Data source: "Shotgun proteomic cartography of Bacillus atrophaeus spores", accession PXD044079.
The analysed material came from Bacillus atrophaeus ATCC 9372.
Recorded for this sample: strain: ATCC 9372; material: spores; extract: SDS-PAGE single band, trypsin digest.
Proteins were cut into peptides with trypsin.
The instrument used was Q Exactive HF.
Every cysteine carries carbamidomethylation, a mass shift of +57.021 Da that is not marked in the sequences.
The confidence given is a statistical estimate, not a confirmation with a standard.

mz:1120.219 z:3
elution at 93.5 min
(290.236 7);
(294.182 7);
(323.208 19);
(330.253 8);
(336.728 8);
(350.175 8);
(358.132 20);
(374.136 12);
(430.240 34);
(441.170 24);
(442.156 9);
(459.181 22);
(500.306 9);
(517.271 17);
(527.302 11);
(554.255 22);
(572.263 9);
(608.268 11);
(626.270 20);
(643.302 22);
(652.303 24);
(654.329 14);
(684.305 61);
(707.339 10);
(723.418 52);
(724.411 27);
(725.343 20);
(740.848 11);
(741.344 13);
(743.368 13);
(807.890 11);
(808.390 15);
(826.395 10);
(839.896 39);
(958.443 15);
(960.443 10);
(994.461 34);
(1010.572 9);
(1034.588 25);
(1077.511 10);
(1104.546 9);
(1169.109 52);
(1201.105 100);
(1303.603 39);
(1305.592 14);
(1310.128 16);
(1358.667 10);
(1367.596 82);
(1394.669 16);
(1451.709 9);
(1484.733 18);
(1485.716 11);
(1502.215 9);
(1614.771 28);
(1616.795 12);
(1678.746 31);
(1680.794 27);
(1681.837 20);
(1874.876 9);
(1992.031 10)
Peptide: NNETLAVTDPPKGFPVPTLPEM[Oxidation]PNEHSPGTR (probable)
From protein: CotJC protein (BATR1942_10415, A0ABM5LYM1) | Organism: Bacillus atrophaeus | Precursor neutral mass: 3357.635 Da | Residues whose order the peaks leave open: N1-E3, V7-D9, P10-F14, P15-V16, P17-T18, P20-M22, P23-E25, P28-R31
Assigned peaks: int. PVP at 294.182 | int. PPK at 323.208 | b3 at 358.132 | int. PEM[Oxidation] at 374.136 | y4 at 430.240 | b4-H2O at 441.170 | b4-NH3 at 442.156 | b4 at 459.181 | y5 at 517.271 | b5-H2O at 554.255 | b5 at 572.263 | b6-NH3 at 626.270 | b6 at 643.302 | y12-CH4SO 2+ at 652.303 | y6 at 654.329 | y12 2+ at 684.305 | b7-NH3 at 725.343 | y13 2+ at 740.848 | y13 2+ isotope at 741.344 | y15-CH4SO 2+ at 807.890 | y15-CH4SO 2+ isotope at 808.390 | b8-NH3 at 826.395 | y15 2+ at 839.896 | b9 at 958.443 | y9 at 994.461 | y22 2+ at 1201.105 | y12-CH4SO at 1303.603 | y25 2+ at 1358.667 | y12 at 1367.596 | b14 at 1484.733 | y15-CH4SO at 1614.771 | y17 at 1874.876 | b19 at 1992.031